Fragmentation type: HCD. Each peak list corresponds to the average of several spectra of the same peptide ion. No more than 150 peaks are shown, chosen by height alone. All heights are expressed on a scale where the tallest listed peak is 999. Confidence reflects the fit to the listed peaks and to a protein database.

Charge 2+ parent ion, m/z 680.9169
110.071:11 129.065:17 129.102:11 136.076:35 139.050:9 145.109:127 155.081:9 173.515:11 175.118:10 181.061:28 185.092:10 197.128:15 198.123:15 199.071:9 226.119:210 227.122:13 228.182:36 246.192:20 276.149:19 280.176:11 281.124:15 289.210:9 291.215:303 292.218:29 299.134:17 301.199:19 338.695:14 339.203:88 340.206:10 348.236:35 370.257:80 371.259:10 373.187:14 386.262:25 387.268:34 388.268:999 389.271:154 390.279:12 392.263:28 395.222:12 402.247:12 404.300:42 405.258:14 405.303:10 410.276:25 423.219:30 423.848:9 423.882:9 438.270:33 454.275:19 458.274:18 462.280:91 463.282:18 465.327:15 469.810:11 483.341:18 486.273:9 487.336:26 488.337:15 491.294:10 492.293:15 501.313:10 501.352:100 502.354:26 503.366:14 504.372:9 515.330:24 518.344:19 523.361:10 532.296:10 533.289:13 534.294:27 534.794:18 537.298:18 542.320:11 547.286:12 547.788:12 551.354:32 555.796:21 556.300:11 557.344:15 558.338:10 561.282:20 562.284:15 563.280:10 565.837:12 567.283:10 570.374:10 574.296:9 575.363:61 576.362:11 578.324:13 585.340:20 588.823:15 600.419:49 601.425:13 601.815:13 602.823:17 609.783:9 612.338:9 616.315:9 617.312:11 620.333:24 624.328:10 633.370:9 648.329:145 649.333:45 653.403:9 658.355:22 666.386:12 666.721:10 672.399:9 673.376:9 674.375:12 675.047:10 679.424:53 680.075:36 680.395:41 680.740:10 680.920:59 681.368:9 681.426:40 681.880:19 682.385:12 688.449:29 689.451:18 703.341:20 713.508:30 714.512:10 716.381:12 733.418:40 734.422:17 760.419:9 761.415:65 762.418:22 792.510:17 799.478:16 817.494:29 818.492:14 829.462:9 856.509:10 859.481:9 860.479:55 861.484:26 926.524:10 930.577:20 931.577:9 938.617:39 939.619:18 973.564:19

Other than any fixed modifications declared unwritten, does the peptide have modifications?
Yes, report an iTRAQ 4-plex tag on the N-terminus and an iTRAQ 4-plex tag on K9.

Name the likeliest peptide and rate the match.
[+144.1021]-MFPQIVIPK[+144.1021]
Confidence: confident, 99%

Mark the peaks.
y(1) +K[+144.1021] = 291.22; y(2) +P = 388.27; y(3) +I = 501.35; y(4) +V = 600.42; y(5) +I = 713.51; y(7) +PQ = 938.62; y(7)++ = 469.81; b(1) +[+144.1021]-M = 276.15; b(2) +F = 423.22; b(4) +PQ = 648.33; b(5) +I = 761.42; b(6) +V = 860.48; b(7) +I = 973.56; y(2)-H2O = 370.26; y(3)-H2O = 483.34; a(2) = 395.22; a(4) = 620.33; a(5) = 733.42; p-NH3++ = 672.40; p++ = 680.92; int. PQ-CO = 198.12; int. PQ = 226.12; int. PQI = 339.20; int. FPQ = 373.19; int. PQIV = 438.27; int. FPQI = 486.27; int. PQIVI = 551.35; intact tag = 145.11; int. PQ isotope = 227.12; y(1) isotope = 292.22; int. PQI isotope = 340.21; y(2)-H2O isotope = 371.26; y(2) isotope = 389.27; y(2) 2nd isotope = 390.28; y(3) isotope = 502.35; y(3) 2nd isotope = 503.37; y(3) 3rd isotope = 504.37; y(4) isotope = 601.43; b(4) isotope = 649.33; p++ isotope = 681.43; y(5) isotope = 714.51; a(5) isotope = 734.42; b(5) isotope = 762.42; b(6) isotope = 861.48; y(7) isotope = 939.62

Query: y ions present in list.
y1, y2, y3, y4, y5 and y7.

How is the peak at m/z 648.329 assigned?
Assignment for m/z 648.329: b(4), i.e. the first 4 residues (MFPQ), charge 1+.

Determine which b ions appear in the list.
b1, b2, b4, b5, b6 and b7.